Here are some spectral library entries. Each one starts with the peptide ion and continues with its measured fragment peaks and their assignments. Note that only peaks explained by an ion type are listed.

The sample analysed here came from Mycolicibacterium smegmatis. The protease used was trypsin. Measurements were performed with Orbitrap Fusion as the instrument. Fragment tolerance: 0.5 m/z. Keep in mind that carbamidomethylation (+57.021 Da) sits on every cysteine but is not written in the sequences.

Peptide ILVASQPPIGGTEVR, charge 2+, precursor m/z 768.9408
1. 925.6=100 "y9"
2. 227.2=35 "b2"
3. 463.4=28 "y9++"
4. 926.5=26 "y9 M+1"
5. 175.2=22 "y1"
6. 199.2=19 "a2"
7. 1140.7=17 "y11"
8. 1211.7=15 "y12"
9. 326.2=13 "b3"
10. 828.5=12 "y8"
11. 274.1=7 "y2"
12. 1053.6=7 "y10"
13. 908.5=7 "y9-NH3"
14. 618.4=6 "y6"
15. 1036.6=5 "y10-NH3"
16. 1141.7=5 "y11 M+1"
17. 1310.8=5 "y13"
18. 466.3=5 "b5-H2O"
19. 397.3=4 "b4"
Posterior probability: 99%

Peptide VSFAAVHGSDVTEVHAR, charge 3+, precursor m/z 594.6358
1. 604.4=100 "y11++"
2. 1070.6=85 "y10 or b11"
3. 842.1=61 "y16++"
4. 159.2=46 "a2"
5. 1207.6=43 "y11"
6. 712.5=37 "y6 or b7"
7. 306.1=34 "a3 or y5++"
8. 482.3=32 "y4"
9. 187.1=32 "b2"
10. 383.3=32 "y3"
11. 377.2=29 "a4"
12. 689.5=24 "y13++"
13. 798.7=24 "y15++"
14. 120.2=23 "Imm-F"
15. 1208.7=23 "y11 M+1"
16. 724.8=22 "y14++"
17. 175.1=19 "y1"
18. 1013.5=18 "y9"
19. 811.5=18 "y7"
20. 654.0=16 "y12++"
21. 611.4=15 "y5"
22. 833.2=15 "y16-H2O++"
23. 241.9=14 "y4++"
24. 246.1=13 "y2"
Posterior probability: 99%